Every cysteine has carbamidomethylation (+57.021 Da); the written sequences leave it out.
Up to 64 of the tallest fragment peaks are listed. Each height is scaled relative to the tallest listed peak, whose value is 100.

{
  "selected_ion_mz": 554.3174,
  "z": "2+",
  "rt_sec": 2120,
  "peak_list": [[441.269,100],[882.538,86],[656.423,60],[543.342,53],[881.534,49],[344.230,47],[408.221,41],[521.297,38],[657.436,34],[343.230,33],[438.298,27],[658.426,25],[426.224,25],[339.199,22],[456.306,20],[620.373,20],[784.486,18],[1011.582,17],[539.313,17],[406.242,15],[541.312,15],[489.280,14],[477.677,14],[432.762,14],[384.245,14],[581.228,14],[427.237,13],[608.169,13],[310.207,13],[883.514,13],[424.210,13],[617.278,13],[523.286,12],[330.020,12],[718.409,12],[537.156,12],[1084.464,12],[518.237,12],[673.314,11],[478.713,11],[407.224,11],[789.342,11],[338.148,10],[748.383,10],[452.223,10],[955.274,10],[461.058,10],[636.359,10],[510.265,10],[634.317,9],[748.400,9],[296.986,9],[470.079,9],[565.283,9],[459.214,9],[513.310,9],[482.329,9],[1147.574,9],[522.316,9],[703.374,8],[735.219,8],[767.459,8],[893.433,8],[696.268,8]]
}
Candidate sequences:
1. PEPQISIPVK	very strong
Calculated monoisotopic mass: 1106.6336 Da
Explained intensity: 36%
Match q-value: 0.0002
Neutral mass: 1106.620 Da
Residues the ladder does not order: P1-E2, P8-K10
Matched peaks: [(310.207, "IPV internal"), (339.199, "PQI internal"), (343.230, "y3"), (432.762, "y8-NH3²⁺"), (441.269, "y8²⁺"), (456.306, "y4"), (539.313, "PQISI internal"), (543.342, "y5"), (565.283, "b5"), (634.317, "b6-H2O"), (636.359, "PQISIP internal"), (656.423, "y6"), (748.383, "b7-NH3"), (767.459, "y7-NH3"), (784.486, "y7"), (881.534, "y8")]

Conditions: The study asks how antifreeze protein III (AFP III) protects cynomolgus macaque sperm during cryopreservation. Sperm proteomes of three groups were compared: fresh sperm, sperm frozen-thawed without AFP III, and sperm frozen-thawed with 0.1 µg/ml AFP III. Recorded for this sample: organism: Macaca fascicularis; material: sperm. Enzyme: trypsin. Run on timsTOF Pro.